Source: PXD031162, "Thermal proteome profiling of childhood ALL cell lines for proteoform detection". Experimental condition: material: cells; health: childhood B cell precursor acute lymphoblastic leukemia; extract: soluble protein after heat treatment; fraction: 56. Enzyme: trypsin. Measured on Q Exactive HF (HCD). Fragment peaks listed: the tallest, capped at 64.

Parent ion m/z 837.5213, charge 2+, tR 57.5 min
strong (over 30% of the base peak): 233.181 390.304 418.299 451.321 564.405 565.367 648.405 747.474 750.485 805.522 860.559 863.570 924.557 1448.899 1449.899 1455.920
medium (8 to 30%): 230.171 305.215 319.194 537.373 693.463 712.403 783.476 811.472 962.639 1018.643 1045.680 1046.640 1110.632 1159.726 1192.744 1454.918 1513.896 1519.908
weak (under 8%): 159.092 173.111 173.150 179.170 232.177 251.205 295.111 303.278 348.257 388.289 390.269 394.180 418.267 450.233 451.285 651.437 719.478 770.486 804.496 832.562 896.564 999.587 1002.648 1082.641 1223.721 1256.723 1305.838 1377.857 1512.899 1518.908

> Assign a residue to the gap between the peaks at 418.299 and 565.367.
Gap: 147.068 | Match: phenylalanine (F) | Residue mass: 147.068

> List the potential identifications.
[TMTpro]-LFM[Oxidation]VLWLK[TMTpro]
ID confidence: near certain

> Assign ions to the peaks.
y1	451.321
b1	418.299
parent-CH4SO++	805.522
y2	564.405
y3	750.485
b5-CH4SO	860.559
b4-CH4SO	747.474
b2	565.367
b3-CH4SO	648.405
y4	863.570
a1	390.304
b5	924.557
tag ion	305.215
a2	537.373
b3	712.403
b4	811.472
b6-CH4SO	1046.640
y7-CH4SO	1192.744
b7-CH4SO	1159.726
y6-CH4SO	1045.680
b6	1110.632
y5	962.639
a4	783.476
b7	1223.721
a6	1082.641
Imm-W	159.092
int. FM[Oxidation]V	394.180
a5	896.564
int. FM[Oxidation]	295.111

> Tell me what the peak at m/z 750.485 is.
m/z 750.485 is assigned as y3, that is, the last 3 residues (WLK), charge 1+.

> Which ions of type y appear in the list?
y1, y2, y3, y4 and y5.